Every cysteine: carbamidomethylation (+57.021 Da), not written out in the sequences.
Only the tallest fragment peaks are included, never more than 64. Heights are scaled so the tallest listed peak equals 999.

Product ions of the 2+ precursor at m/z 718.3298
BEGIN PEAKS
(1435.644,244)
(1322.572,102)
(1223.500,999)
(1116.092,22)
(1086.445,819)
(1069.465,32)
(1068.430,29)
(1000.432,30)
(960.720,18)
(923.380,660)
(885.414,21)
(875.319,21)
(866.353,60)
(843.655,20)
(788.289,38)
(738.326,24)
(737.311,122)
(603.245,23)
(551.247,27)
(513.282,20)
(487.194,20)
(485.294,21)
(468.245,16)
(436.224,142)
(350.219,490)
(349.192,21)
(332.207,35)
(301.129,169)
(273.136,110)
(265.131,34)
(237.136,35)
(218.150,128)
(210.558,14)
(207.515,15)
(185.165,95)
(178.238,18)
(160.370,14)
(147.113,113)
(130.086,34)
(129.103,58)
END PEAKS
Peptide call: IVHYGEGEDSMAK [secure, 99%]
Modified residues: none; Theoretical neutral mass: 1434.6449 Da; Mass error: +0.1 ppm; Bond coverage: 11 of 12; Protein's organism: Trichoplusia ni; Order taken from the database: G7-E8
Assignments:
- y1-H2O, 129.103
- y1-NH3, 130.086
- y1, 147.113
- a2, 185.165
- y2, 218.150
- int(VH), 237.136
- int(HY-CO), 273.136
- int(HY), 301.129
- b3-H2O, 332.207
- y3, 349.192
- b3, 350.219
- y4, 436.224
- int(HYGE), 487.194
- b4, 513.282
- y5, 551.247
- y11-H2O²⁺, 603.245
- y7, 737.311
- y8, 866.353
- b8, 885.414
- y9, 923.380
- b9, 1000.432
- y10-H2O, 1068.430
- b10-H2O, 1069.465
- y10, 1086.445
- y11, 1223.500
- y12, 1322.572

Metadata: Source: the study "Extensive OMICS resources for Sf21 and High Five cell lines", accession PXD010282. Organisms in this study: Spodoptera frugiperda and Trichoplusia ni. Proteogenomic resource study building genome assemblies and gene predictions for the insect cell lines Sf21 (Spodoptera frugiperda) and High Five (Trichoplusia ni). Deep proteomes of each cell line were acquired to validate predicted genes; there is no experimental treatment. Enzyme: trypsin. These are deconvoluted peaks, so an ion of higher charge, the precursor included, can appear at its 1+ m/z.